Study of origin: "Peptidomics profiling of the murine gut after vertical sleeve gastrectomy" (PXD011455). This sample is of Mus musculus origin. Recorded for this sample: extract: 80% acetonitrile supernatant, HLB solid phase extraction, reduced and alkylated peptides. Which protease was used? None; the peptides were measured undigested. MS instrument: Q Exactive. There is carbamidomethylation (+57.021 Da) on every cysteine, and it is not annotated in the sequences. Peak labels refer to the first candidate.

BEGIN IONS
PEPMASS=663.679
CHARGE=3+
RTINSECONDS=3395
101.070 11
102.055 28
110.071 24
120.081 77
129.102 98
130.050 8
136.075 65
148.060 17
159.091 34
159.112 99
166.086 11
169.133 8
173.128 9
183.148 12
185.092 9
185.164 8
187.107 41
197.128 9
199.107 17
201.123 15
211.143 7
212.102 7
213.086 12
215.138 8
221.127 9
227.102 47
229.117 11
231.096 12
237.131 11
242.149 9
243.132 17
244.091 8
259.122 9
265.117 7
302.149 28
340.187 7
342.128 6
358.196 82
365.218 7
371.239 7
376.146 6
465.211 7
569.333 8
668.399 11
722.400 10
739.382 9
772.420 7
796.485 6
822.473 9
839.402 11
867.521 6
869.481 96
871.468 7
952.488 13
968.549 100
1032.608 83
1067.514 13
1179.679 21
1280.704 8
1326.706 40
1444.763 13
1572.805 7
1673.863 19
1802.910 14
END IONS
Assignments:
y1 +F: 166.086
y3 +KA: 365.218
y7: 822.473
y9 +PL: 1032.608
y10 +F: 1179.679
y11 +T: 1280.704
y12++ +Y: 722.400
y13 +E: 1572.805
y14 +T: 1673.863
y15 +E: 1802.910
b2 +SV: 187.107
a2: 159.112
int(PLTEKV): 668.399
imm. E: 102.055
imm. F: 120.081
imm. Y: 136.075
Best match: SVETEYTFPLTEKVKAF
Est. probability: 99%
PTMs: none | Elemental formula: C93H141N19O29 | Calculated mass: 1988.0143 Da | Bond coverage: 10 of 16 | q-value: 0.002 | Source protein: Large ribosomal subunit protein uL10 (Rplp0, P14869) | Species: Mus musculus | Neutral mass: 1988.015 Da | Residues the ladder does not order: S1-V2, P9-L10, T11-V14, K15-A16